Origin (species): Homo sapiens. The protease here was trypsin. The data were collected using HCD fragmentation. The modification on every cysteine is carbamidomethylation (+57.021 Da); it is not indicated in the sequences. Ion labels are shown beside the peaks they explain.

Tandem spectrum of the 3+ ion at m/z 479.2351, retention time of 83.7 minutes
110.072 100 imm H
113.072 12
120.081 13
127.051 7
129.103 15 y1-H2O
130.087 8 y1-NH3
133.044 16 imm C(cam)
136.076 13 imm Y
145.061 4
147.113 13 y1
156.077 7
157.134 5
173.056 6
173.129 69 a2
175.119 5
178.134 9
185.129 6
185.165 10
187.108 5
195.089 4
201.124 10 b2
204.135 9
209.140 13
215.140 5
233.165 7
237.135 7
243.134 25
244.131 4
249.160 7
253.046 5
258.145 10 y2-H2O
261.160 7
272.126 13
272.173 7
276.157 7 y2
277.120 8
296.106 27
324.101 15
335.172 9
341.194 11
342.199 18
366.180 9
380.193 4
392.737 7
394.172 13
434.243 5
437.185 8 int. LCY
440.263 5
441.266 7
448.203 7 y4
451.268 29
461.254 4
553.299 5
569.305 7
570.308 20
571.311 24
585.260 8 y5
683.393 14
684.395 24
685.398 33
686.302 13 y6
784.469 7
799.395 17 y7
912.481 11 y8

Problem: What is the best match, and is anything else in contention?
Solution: SLCYIITHGDEK (prob. 0.99)

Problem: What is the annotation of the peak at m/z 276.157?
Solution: Assignment for m/z 276.157: y2, i.e. the last 2 residues (EK), charge 1+.

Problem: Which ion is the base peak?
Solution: The peak at m/z 110.072 is imm H: the immonium ion of histidine.

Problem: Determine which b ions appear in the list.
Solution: b2.

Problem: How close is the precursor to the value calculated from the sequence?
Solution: Since the calculated m/z is 479.2344, the error works out to +1.5 ppm.